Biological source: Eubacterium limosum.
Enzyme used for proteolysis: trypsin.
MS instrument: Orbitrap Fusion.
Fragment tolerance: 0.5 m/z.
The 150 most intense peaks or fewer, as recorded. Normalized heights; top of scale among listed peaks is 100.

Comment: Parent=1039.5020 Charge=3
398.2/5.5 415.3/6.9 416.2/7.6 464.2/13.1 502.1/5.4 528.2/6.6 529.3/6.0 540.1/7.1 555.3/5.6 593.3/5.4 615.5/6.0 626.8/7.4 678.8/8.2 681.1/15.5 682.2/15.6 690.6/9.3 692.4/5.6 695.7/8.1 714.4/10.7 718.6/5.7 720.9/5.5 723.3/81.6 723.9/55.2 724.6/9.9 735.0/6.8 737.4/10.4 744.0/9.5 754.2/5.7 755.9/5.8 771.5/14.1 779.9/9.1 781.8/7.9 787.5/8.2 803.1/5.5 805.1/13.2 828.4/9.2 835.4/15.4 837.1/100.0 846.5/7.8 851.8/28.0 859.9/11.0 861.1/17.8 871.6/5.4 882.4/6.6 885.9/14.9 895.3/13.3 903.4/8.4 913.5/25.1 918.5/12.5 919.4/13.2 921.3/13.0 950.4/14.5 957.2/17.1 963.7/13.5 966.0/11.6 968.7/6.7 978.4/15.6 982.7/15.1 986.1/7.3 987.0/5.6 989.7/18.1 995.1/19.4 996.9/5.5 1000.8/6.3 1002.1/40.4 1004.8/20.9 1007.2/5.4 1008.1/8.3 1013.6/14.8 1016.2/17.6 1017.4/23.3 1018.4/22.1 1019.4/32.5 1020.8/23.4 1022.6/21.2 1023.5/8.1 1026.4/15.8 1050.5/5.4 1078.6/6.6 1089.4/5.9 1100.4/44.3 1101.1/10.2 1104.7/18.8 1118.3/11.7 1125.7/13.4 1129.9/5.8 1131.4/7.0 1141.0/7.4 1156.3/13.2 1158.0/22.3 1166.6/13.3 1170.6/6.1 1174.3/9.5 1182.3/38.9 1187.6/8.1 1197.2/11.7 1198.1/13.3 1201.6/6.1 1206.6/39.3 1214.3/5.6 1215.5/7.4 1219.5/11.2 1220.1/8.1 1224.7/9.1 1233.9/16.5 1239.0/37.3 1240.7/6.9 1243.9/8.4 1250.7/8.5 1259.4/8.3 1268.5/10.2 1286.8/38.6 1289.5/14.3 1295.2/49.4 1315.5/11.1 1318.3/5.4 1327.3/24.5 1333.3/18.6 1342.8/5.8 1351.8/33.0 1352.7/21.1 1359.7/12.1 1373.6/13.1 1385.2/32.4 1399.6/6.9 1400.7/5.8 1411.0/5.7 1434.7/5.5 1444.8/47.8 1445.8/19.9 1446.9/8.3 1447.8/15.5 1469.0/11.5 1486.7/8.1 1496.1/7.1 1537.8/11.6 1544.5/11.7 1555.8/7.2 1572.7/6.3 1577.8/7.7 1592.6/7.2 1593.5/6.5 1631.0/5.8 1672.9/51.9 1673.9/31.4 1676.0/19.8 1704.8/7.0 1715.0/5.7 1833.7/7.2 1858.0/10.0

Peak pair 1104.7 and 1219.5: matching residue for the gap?
The match is aspartate (D): gap 114.8, residue mass 115.0.

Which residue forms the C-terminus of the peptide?
That is lysine (K).

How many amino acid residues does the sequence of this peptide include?
Residues: 29.

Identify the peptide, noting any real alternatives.
NSNVILIDDKTDASGEPQDGEDIILDAMK [99%]

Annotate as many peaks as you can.
398.2 = b4-NH3; 415.3 = b4; 464.2 = y4; 528.2 = b5; 723.3 = y13^2+; 737.4 = b7-NH3; 744.0 = b14^2+; 787.5 = y14^2+; 837.1 = b16^2+; 859.9 = y16^2+; 918.5 = y8; 1007.2 = b19^2+; 1100.4 = b21^2+; 1104.7 = y10; 1182.3 = y22^2+; 1201.6 = y11-H2O; 1214.3 = b23^2+; 1219.5 = y11; 1239.0 = y23^2+; 1295.2 = y24^2+; 1327.3 = b25^2+; 1351.8 = y25^2+; 1399.6 = b13; 1400.7 = b13 isotope; 1444.8 = y13; 1445.8 = y13 isotope; 1486.7 = b14; 1672.9 = b16; 1673.9 = b16 isotope

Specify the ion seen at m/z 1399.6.
The peak at m/z 1399.6 is b13: the first 13 residues (NSNVILIDDKTDA), charge 1+.

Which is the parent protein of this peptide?
Rqc2 homolog RqcH (rqcH, A0ABT5UPH6), residues 126 to 154.

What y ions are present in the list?
y4, y8, y10, y11, y13, y14, y16, y22, y23, y24 and y25.